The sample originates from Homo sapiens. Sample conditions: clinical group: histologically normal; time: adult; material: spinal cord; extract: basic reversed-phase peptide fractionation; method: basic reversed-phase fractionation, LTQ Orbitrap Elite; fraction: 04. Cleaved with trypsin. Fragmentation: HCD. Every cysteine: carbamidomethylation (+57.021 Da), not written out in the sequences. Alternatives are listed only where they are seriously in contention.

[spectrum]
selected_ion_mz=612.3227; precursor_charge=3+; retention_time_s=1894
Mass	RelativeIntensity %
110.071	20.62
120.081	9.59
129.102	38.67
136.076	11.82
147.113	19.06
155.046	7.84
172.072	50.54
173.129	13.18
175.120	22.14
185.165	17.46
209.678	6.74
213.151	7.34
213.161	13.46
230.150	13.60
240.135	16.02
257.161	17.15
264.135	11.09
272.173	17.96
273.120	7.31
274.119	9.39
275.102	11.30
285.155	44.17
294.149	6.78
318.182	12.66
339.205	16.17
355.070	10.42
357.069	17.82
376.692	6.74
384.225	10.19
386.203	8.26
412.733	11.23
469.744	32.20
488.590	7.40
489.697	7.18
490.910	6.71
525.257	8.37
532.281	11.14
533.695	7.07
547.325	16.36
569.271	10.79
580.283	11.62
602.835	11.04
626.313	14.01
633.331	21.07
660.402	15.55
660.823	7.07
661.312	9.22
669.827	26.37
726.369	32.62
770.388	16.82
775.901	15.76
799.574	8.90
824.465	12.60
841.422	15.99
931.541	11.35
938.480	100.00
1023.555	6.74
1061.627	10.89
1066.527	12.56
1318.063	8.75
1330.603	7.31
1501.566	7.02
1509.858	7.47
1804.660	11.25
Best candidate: GNIVLSGQQPAHTTQQR
Probability: 99%
Lower-ranked matches: none in contention
PTMs: none; Molecular formula: C76H127N27O26; Mass error: +0.9 ppm; Bond coverage: 12 of 16; Source protein: C3 and PZP-like alpha-2-macroglobulin domain-containing protein 8 (CPAMD8, Q8IZJ3); Residues: 492-508; Protein's organism: Homo sapiens; Precursor neutral mass: 1833.946 Da; Residues whose order the peaks leave open: G1-N2, G7-Q8, T14-Q16
Annotation: imm H = 110.071; b2-NH3 = 155.046; b2 = 172.072; y1 = 175.120; int(IV-CO) = 185.165; int(IV) = 213.161; a3 = 257.161; int(SGQ) = 273.120; b3 = 285.155; y6-H2O++ = 376.692; b4 = 384.225; int(LSGQ) = 386.203; y8++ = 469.744; y9-NH3++ = 525.257; y4 = 532.281; y11++ = 626.313; y5 = 633.331; y12-H2O++ = 660.823; y12-NH3++ = 661.312; y12++ = 669.827; y13++ = 726.369; y6 = 770.388; y14++ = 775.901; y7 = 841.422; y8 = 938.480; y9 = 1066.527